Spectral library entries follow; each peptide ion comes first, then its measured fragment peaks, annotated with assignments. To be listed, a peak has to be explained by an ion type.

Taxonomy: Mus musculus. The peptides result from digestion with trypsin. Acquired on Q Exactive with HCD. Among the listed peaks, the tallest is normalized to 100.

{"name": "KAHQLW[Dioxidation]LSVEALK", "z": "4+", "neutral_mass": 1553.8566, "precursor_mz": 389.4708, "ions": [[110.071, 18.5, "imm. H"], [129.102, 68.3, "y1-H2O"], [130.086, 73.1, "y1-NH3"], [147.112, 100.0, "y1"], [183.112, 8.1, "b2-NH3"], [200.139, 6.0, "b2"], [242.185, 8.7, "y2-H2O"], [260.196, 41.5, "y2"], [281.159, 5.7, "b5-NH3²⁺"], [289.673, 19.0, "b5²⁺"], [300.155, 12.2, "VEA internal"], [319.187, 8.9, "b3-H2O"], [331.233, 40.9, "y3"], [337.161, 6.7, "AHQ internal"], [337.198, 13.2, "b3"], [398.708, 66.0, "b6²⁺"], [442.265, 53.1, "y4-H2O"], [448.229, 12.5, "b4-NH3"], [455.250, 18.6, "b7²⁺"], [460.276, 60.2, "y4"], [465.257, 12.2, "b4"], [489.762, 18.0, "b8-H2O²⁺"], [498.765, 8.6, "b8²⁺"], [559.345, 20.8, "y5"], [561.312, 9.0, "b5-NH3"], [578.340, 26.2, "b5"], [796.411, 17.8, "b6"]]}
P(correct): 90%

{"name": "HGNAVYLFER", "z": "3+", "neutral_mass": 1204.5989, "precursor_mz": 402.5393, "ions": [[84.045, 10.0, "imm. E-H2O"], [86.097, 93.6, "imm. L/I"], [102.055, 7.8, "imm. E"], [110.071, 32.6, "imm. H"], [112.087, 5.6, "imm. R-NH3"], [120.081, 41.1, "imm. F"], [136.075, 100.0, "imm. Y"], [158.092, 11.3, "y1-NH3"], [175.118, 67.1, "y1"], [195.087, 10.9, "b2"], [226.119, 5.6, "y3²⁺"], [291.119, 11.4, "b3-H2O"], [304.161, 5.5, "y2"], [309.130, 28.4, "b3"], [352.171, 13.2, "a4"], [380.166, 65.0, "b4"], [434.207, 8.2, "y3-NH3"], [451.229, 35.5, "y3"], [479.236, 22.1, "b5"], [564.313, 28.2, "y4"], [642.300, 5.6, "b6"], [727.375, 27.5, "y5"]]}
P(correct): 99%